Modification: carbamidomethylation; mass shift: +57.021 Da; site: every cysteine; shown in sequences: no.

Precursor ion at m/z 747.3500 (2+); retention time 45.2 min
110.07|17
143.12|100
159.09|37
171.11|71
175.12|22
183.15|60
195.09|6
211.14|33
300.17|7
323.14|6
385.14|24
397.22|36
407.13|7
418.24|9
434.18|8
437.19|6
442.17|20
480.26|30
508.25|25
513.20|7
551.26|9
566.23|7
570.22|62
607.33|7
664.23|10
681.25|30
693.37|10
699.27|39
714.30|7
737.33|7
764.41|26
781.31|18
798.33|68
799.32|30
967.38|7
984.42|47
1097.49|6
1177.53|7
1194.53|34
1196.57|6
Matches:
* AVEPLWVEGAGHND	firm
Modified residues: none
Molecular formula: C66H96N18O22
Calculated monoisotopic mass: 1492.6947 Da
Explained intensity: 77%
Cleavages seen: 10 of 13
Observed mass: 1492.685 Da
Interpreted peaks:
y3	385.14
y4	442.17
y5	513.20
y6	570.22
y7	699.27
y8	798.33
y9	984.42
y10	1097.49
y11	1194.53
b2	171.11
y7-H2O	681.25
y8-NH3	781.31
y9-NH3	967.38
y11-NH3	1177.53
a2	143.12
internal PL-CO	183.15
internal GH	195.09
internal PL	211.14
internal LW	300.17
internal GAGH	323.14
internal PLW	397.22
Imm-H	110.07
Imm-W	159.09

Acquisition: This one is from Homo sapiens. Tandem mass spectra were obtained by HCD.